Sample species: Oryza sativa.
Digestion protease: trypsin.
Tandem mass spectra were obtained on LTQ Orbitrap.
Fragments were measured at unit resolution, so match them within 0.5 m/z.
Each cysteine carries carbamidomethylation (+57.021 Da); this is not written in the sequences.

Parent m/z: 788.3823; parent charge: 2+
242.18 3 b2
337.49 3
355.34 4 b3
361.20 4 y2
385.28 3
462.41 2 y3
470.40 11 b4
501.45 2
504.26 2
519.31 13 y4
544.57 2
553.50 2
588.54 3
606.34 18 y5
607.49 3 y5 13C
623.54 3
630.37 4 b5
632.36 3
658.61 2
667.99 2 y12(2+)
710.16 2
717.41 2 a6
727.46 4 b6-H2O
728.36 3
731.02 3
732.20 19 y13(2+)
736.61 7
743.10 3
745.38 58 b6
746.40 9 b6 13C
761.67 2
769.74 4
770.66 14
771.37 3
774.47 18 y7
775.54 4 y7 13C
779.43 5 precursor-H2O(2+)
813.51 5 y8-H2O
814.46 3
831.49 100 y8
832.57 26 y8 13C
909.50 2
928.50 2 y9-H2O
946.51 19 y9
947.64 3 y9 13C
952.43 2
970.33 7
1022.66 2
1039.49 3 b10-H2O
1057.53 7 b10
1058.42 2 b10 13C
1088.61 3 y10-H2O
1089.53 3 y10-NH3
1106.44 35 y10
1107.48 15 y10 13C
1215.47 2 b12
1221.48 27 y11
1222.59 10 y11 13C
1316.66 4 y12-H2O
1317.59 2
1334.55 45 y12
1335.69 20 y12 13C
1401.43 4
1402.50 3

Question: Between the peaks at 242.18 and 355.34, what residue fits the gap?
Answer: The gap amounts to 113.16; the matching residue is leucine or isoleucine (L/I) at residue mass 113.08.

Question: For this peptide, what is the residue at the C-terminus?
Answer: Arginine, symbol R.

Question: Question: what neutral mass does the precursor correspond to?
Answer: Computed: 1574.750 Da. Method: (m/z − 1.00728) × 2.

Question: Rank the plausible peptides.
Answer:
1. LKLDCDGPASGTWR - confident, 99%

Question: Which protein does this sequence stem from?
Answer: Acetyl-CoA carboxylase 2 (ACC2, B9FK36), residues 1508 to 1521.